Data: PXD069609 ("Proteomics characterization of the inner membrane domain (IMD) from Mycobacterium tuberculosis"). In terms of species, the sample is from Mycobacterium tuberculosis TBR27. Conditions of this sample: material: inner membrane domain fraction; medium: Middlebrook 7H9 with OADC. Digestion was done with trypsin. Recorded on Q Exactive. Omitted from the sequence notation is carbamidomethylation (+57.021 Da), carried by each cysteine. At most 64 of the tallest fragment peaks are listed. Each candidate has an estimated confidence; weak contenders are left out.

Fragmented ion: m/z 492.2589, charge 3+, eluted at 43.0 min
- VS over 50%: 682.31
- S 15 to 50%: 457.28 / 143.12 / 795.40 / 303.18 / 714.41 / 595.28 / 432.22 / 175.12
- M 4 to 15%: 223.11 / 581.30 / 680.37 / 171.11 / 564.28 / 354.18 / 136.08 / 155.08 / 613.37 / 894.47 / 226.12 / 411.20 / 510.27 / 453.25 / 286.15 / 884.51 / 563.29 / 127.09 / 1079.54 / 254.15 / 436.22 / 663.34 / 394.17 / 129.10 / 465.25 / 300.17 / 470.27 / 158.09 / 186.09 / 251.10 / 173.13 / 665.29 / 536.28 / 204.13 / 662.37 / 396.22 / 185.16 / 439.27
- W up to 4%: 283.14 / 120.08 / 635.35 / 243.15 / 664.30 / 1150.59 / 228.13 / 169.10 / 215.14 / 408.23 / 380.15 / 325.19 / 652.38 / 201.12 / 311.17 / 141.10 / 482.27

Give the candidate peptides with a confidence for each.
AVGPAGQVISYEQR
How sure: 99%

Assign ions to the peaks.
127.09 (internal GP-CO) | 136.08 (imm. Y) | 141.10 (internal PA-CO) | 143.12 (a2) | 155.08 (internal GP) | 158.09 (y1-NH3) | 169.10 (internal PA) | 171.11 (b2) | 173.13 (internal IS-CO) | 175.12 (y1) | 186.09 (internal GQ) | 201.12 (internal IS) | 223.11 (internal SY-CO) | 226.12 (internal GPA) | 228.13 (b3) | 251.10 (internal SY) | 254.15 (internal VGP) | 283.14 (internal GPAG) | 286.15 (y2-NH3) | 303.18 (y2) | 325.19 (b4) | 354.18 (internal PAGQ) | 380.15 (internal SYE) | 396.22 (b5) | 432.22 (y3) | 453.25 (b6) | 563.29 (b7-H2O) | 564.28 (b7-NH3) | 581.30 (b7) | 595.28 (y4) | 652.38 (a8) | 662.37 (b8-H2O) | 663.34 (b8-NH3) | 664.30 (y5-H2O) | 665.29 (y5-NH3) | 680.37 (b8) | 682.31 (y5) | 795.40 (y6) | 894.47 (y7) | 1079.54 (y9) | 1150.59 (y10)

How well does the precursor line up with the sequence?
theoretical_mz=492.2598; error=-1.8 ppm.